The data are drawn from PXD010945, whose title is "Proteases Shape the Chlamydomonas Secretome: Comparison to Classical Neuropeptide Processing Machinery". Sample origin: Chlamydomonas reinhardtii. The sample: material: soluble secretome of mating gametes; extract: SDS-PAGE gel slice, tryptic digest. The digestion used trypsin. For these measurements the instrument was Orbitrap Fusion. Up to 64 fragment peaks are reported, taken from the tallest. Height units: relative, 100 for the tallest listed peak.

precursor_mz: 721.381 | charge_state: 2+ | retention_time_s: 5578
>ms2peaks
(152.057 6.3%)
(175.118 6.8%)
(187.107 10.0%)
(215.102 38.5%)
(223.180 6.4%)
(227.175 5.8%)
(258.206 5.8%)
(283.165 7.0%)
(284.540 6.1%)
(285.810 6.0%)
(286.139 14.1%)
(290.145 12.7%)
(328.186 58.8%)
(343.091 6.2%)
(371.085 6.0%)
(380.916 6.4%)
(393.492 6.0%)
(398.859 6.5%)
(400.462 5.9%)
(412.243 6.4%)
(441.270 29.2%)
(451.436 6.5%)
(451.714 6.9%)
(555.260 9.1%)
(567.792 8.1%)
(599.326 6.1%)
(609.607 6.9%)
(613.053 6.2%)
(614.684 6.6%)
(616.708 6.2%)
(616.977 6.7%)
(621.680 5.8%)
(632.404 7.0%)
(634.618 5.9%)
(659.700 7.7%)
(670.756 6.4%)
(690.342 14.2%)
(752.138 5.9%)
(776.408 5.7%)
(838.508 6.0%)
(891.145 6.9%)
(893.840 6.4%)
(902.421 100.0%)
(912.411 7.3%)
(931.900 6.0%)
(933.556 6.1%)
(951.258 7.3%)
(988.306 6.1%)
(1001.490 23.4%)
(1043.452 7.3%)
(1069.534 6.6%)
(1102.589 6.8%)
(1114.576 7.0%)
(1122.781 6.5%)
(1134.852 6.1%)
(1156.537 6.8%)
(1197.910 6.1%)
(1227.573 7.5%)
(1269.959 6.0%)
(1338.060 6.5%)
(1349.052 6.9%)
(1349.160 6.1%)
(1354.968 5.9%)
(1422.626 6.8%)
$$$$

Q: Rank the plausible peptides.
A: DVLLVPDATLDDR (prob. 99%)

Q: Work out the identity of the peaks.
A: 175.118 y1 | 187.107 a2 | 215.102 b2 | 227.175 int LL | 290.145 y2 | 328.186 b3 | 441.270 b4 | 451.714 y8++ | 690.342 y6 | 902.421 y8 | 1001.490 y9 | 1114.576 y10

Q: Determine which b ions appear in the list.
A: b2, b3 and b4.

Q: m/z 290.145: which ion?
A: The signal at m/z 290.145 corresponds to y2, namely the last 2 residues (DR), charge 1+.

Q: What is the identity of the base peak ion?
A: m/z 902.421, ion y8, the last 8 residues (PDATLDDR), charge 1+.

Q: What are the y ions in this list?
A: y1, y2, y6, y8, y9 and y10.